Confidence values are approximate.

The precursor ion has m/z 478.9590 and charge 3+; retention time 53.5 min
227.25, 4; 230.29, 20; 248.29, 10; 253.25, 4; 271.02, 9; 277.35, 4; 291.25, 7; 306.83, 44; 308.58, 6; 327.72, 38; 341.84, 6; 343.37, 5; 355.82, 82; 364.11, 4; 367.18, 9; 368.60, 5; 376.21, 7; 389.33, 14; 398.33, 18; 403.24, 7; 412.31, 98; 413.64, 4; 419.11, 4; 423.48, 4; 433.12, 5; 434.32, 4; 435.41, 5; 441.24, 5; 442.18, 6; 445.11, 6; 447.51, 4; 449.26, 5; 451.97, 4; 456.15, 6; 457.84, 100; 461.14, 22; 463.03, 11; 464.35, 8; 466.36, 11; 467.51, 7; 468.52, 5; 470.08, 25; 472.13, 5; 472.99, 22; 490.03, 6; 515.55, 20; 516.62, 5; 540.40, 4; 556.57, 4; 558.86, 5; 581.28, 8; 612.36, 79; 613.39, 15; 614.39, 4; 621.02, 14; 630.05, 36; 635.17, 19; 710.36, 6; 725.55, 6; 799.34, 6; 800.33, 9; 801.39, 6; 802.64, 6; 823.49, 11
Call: [+229.1629]-LTHELPGIK[+42.0106]R (99%)
Chemical formula: C62[13C]4H112N17[15N]O17
Calculated mass: 1433.8557 Da
Mass error: -0.4 ppm
Share of listed intensity explained: 45%
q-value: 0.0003
Protein match: Deoxynucleotidyltransferase terminal-interacting protein 1 (DNTTIP1, Q9H147)
Protein positions: 139-148
Organism: Homo sapiens
Observed mass: 1433.855 Da
Order taken from the database: T2-H3, G7-R10
Annotated peaks:
227.25, 4 [unassigned]; 230.29, 20 [unassigned]; 248.29, 10 [unassigned]; 253.25, 4 [unassigned]; 271.02, 9 [unassigned]; 277.35, 4 [unassigned]; 291.25, 7 [unassigned]; 306.83, 44 [y5^2+]; 308.58, 6 [unassigned]; 327.72, 38 [unassigned]; 341.84, 6 [unassigned]; 343.37, 5 [b1]; 355.82, 82 [b4^2+]; 364.11, 4 [unassigned]; 367.18, 9 [unassigned]; 368.60, 5 [unassigned]; 376.21, 7 [unassigned]; 389.33, 14 [unassigned]; 398.33, 18 [unassigned]; 403.24, 7 [unassigned]; 412.31, 98 [b5^2+]; 413.64, 4 [unassigned]; 419.11, 4 [unassigned]; 423.48, 4 [unassigned]; 433.12, 5 [unassigned]; 434.32, 4 [unassigned]; 435.41, 5 [unassigned]; 441.24, 5 [unassigned]; 442.18, 6 [unassigned]; 445.11, 6 [unassigned]; 447.51, 4 [unassigned]; 449.26, 5 [unassigned]; 451.97, 4 [unassigned]; 456.15, 6 [unassigned]; 457.84, 100 [unassigned]; 461.14, 22 [b6^2+]; 463.03, 11 [unassigned]; 464.35, 8 [unassigned]; 466.36, 11 [unassigned]; 467.51, 7 [unassigned]; 468.52, 5 [unassigned]; 470.08, 25 [unassigned]; 472.13, 5 [unassigned]; 472.99, 22 [precursor-18^3+]; 490.03, 6 [unassigned]; 515.55, 20 [y4]; 516.62, 5 [y4 iso1]; 540.40, 4 [unassigned]; 556.57, 4 [unassigned]; 558.86, 5 [unassigned]; 581.28, 8 [b3]; 612.36, 79 [y5]; 613.39, 15 [y5 iso1]; 614.39, 4 [unassigned]; 621.02, 14 [unassigned]; 630.05, 36 [unassigned]; 635.17, 19 [unassigned]; 710.36, 6 [b4]; 725.55, 6 [y6]; 799.34, 6 [unassigned]; 800.33, 9 [unassigned]; 801.39, 6 [unassigned]; 802.64, 6 [unassigned]; 823.49, 11 [b5]

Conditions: The sample is from Homo sapiens. Sample details: material: cells; health: high grade serous ovarian cancer; extract: acetyl-lysine peptide enrichment (acetylome); multiplexed conditions: cell line pairs (platinum-sensitive and resistant), carboplatin 8 h, 24 h or vehicle, plus bridge channel. The peptides result from digestion with trypsin. Which instrument and fragmentation? Orbitrap Fusion and CID. Low-resolution MS/MS; allow 0.5 m/z on fragment masses.